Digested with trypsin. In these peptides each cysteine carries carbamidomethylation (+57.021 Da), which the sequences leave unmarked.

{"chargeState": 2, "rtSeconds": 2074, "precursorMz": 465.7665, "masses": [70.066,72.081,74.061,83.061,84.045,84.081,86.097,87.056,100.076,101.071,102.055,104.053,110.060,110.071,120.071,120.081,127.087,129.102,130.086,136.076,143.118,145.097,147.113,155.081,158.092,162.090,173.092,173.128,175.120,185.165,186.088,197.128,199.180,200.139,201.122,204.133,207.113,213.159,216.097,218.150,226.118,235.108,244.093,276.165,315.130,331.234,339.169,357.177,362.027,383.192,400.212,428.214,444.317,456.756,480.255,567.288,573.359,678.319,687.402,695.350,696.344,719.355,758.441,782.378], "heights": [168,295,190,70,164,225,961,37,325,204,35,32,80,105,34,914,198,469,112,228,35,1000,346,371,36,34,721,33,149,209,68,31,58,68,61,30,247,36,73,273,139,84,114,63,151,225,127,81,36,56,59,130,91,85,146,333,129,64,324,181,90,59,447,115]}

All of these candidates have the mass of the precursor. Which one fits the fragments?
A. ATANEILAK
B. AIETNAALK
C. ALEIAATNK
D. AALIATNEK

Answer: A
Matched b and y ions per candidate: 8 for A, 2 for B, 1 for C and 1 for D.

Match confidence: 0.99
Explained peaks: a2 = 145.097; imm(L/I) = 86.097; b2 = 173.092; y1-H2O = 129.102; y7 = 758.441; b2-H2O = 155.081; y1 = 147.113; y6 = 687.402; y2 = 218.150; y3 = 331.234; imm(K-NH3) = 84.081; imm(T) = 74.061; imm(E-H2O) = 84.045; internal-ANE = 315.130; b3-H2O = 226.118; internal-ANEI = 428.214; y5 = 573.359; internal-NE = 244.093; y1-NH3 = 130.086; y4 = 444.317; p-H2O++ = 456.756; internal-NEI = 357.177; internal-NE-CO = 216.097; y2-H2O = 200.139; internal-AN = 186.088; y2-NH3 = 201.122; imm(N) = 87.056; internal-AN-CO = 158.092; imm(E) = 102.055